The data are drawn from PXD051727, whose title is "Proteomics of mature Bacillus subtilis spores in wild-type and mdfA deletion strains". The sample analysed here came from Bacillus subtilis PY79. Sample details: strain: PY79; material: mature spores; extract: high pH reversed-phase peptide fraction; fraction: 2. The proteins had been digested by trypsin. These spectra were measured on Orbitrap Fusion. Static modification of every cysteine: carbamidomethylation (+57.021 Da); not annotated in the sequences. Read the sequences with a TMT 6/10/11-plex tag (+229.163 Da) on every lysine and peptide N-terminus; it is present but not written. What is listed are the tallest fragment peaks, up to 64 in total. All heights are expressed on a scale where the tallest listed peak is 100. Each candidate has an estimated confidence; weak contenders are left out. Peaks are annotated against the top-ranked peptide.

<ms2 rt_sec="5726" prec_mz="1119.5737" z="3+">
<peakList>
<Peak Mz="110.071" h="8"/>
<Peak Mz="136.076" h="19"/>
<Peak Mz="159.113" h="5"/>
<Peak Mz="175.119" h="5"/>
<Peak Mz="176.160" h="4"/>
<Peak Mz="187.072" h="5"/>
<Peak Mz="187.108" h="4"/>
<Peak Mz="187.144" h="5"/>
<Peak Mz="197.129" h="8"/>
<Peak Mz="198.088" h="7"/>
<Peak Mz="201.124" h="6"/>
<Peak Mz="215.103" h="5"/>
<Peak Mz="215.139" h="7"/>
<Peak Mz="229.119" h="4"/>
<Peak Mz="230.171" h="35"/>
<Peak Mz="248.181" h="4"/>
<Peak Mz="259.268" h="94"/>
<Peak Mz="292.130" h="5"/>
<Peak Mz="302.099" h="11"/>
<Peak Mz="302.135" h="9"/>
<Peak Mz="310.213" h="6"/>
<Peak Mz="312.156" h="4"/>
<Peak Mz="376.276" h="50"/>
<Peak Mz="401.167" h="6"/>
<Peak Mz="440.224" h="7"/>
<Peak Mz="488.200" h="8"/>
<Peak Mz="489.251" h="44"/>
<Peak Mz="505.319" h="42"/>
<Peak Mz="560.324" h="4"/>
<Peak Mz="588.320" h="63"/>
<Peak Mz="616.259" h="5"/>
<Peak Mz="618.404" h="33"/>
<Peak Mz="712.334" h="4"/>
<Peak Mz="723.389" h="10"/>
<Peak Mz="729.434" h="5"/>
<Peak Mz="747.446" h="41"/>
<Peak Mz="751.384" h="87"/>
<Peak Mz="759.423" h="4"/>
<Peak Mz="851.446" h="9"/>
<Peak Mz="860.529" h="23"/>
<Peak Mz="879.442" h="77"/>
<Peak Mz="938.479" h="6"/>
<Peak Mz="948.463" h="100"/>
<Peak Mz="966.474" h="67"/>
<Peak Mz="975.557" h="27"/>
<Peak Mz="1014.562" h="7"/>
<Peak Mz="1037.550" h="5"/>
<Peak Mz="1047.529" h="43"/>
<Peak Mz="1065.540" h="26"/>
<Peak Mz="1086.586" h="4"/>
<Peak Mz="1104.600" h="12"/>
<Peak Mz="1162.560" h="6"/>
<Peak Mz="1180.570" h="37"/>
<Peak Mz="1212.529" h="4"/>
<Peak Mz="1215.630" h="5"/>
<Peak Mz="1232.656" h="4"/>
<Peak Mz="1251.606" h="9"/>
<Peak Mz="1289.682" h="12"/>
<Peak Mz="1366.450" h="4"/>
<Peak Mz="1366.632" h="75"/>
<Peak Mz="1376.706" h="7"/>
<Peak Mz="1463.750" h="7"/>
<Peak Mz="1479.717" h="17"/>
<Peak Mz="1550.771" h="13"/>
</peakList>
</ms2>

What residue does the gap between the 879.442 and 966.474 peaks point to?
The gap comes to 87.032. The residue that fits is serine (S), residue mass 87.032.

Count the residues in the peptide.
Its length is 27 residues.

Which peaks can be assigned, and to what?
y1 = 376.276, y2 = 505.319, y3 = 618.404, y4 = 747.446, y5 = 860.529, y6 = 975.557, y7 = 1104.600, y8 = 1232.656, y9 = 1289.682, y10 = 1376.706, y11 = 1463.750, y12 = 1550.771, b3 = 489.251, b4 = 588.320, b5 = 751.384, b6 = 879.442, b7 = 966.474, b8 = 1065.540, b9 = 1180.570, b10 = 1251.606, b11 = 1366.632, b12 = 1479.717, y4-H2O = 729.434, y7-H2O = 1086.586, y8-NH3 = 1215.630, b7-H2O = 948.463, b8-H2O = 1047.529, b9-H2O = 1162.560, a4 = 560.324, a5 = 723.389, a6 = 851.446, a7 = 938.479, a8 = 1037.550, internal SV-CO = 159.113, internal DA = 187.072, internal SV = 187.108, internal IT-CO = 187.144, internal IT-H2O = 197.129, internal LS = 201.124, internal DV = 215.103, internal IT = 215.139, internal DL = 229.119, internal YQ = 292.130, internal DAD = 302.099, internal SVD = 302.135, internal VDAD = 401.167, immonium Y = 136.076, tag ion = 230.171

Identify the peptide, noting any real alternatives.
SGDVYQSVDADLITLSSSGQEDIEIEK
Confidence: very strong
Close rivals: n/a

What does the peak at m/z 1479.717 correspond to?
m/z 1479.717 = b12; the first 12 residues (SGDVYQSVDADL), charge 1+.

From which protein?
Uncharacterized protein YhfM (yhfM, O07611), residues 25 to 51.

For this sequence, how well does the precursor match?
Expected m/z 1119.5714; deviation +2.0 ppm.